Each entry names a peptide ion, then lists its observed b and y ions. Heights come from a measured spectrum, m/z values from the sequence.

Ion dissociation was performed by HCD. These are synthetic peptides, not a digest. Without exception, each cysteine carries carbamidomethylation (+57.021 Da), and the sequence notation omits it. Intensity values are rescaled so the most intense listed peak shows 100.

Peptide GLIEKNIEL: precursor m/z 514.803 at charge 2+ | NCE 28
897.504; 63 <b8+>
858.493; 74 <y7+>
768.461; 75 <b7+>
745.409; 100 <y6+>
655.377; 46 <b6+>
616.366; 44 <y5+>
541.334; 12 <b5+>
488.271; 4 <y4+>
449.256; 5 <b8++>
429.750; 39 <y7++>
413.239; 13 <b4+>
384.734; 3 <b7++>
284.197; 25 <b3+>
261.145; 13 <y2+>
171.113; 50 <b2+>
132.102; 90 <y1+>

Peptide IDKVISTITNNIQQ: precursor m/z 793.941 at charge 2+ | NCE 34
1440.806; 4 <b13+>
1312.747; 9 <b12+>
1199.663; 25 <b11+>
1085.620; 7 <b10+>
971.577; 7 <b9+>
870.529; 13 <b8+>
757.445; 19 <b7+>
656.398; 10 <b6+>
600.335; 8 <b11++>
569.366; 34 <b5+>
543.314; 5 <b10++>
456.282; 67 <b4+>
388.219; 7 <y3+>
357.213; 27 <b3+>
275.135; 46 <y2+>
229.118; 9 <b2+>
147.076; 100 <y1+>

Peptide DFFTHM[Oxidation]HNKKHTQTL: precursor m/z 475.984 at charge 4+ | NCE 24
746.378; 1 <y12++>
695.854; 2 <y11++>
627.325; 4 <y10++>
599.315; 3 <y5+>
595.967; 9 <y14+++>
590.611; 18 <b14+++>
556.928; 2 <b13+++>
546.944; 100 <y13+++>
497.921; 14 <y12+++>
485.277; 1 <y8++>
464.238; 7 <y11+++>
418.552; 9 <y10+++>
263.103; 14 <b2+>
233.150; 5 <y2+>
132.102; 9 <y1+>

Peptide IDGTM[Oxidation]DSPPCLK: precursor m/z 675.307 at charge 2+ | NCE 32
1236.524; 13 <y11+>
1121.497; 12 <y10+>
1064.475; 3 <y9+>
963.427; 19 <y8+>
816.392; 39 <y7+>
736.282; 2 <b7+>
701.365; 48 <y6+>
649.250; 2 <b6+>
618.765; 2 <y11++>
614.333; 100 <y5+>
532.741; 5 <y9++>
517.280; 24 <y4+>
482.217; 8 <y8++>
420.228; 8 <y3+>
387.187; 3 <b4+>
286.140; 7 <b3+>
260.197; 8 <y2+>
229.118; 15 <b2+>
147.113; 10 <y1+>

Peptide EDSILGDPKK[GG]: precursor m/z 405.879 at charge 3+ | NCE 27
771.436; 15 <y6+>
658.352; 44 <y5+>
601.330; 26 <y4+>
558.277; 1 <b5+>
486.303; 100 <y3+>
445.193; 9 <b4+>
389.251; 10 <y2+>
386.222; 20 <y6++>
332.109; 10 <b3+>
329.680; 4 <y5++>
301.169; 9 <y4++>
261.156; 1 <y1+>
245.077; 6 <b2+>
243.655; 36 <y3++>